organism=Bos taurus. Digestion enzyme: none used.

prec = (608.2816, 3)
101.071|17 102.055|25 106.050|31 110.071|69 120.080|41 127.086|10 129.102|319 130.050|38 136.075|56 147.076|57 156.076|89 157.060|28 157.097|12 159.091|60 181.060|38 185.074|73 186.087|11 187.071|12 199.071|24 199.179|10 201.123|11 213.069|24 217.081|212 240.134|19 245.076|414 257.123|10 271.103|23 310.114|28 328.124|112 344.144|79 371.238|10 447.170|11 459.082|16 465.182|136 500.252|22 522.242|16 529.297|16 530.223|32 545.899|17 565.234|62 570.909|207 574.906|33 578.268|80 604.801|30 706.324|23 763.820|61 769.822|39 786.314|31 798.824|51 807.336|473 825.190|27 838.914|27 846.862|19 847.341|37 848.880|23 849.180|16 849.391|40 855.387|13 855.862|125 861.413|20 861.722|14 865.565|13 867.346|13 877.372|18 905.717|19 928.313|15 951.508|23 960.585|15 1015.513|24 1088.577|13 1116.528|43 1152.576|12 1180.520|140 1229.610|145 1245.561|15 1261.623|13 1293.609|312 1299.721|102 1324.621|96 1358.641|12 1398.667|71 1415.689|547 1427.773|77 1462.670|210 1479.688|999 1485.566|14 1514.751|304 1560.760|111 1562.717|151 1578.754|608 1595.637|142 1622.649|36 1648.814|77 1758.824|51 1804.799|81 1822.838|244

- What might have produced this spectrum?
  DEVWLRM(+15.99)GNGALHGDH [almost certain, 99%]

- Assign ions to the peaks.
  102.055 E immonium | 110.071 H immonium | 156.076 y1+ | 159.091 W immonium | 217.081 a2+ | 245.076 b2+ | 271.103 y2+ | 310.114 y3-H2O+ | 328.124 y3+ | 344.144 b3+ | 447.170 y4-H2O+ | 465.182 y4+ | 530.223 b4+ | 578.268 y5+ | 706.324 y7+ | 1116.528 y11-CH4SO+ | 1180.520 y11+ | 1229.610 y12-CH4SO+ | 1245.561 b11+ | 1293.609 y12+ | 1358.641 b12+ | 1415.689 y13-CH4SO+ | 1462.670 y13-NH3+ | 1479.688 y13+ | 1514.751 y14-CH4SO+ | 1578.754 y14+

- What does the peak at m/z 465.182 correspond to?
  Peak m/z 465.182 -> y4+: the last 4 residues (HGDH), charge 1+.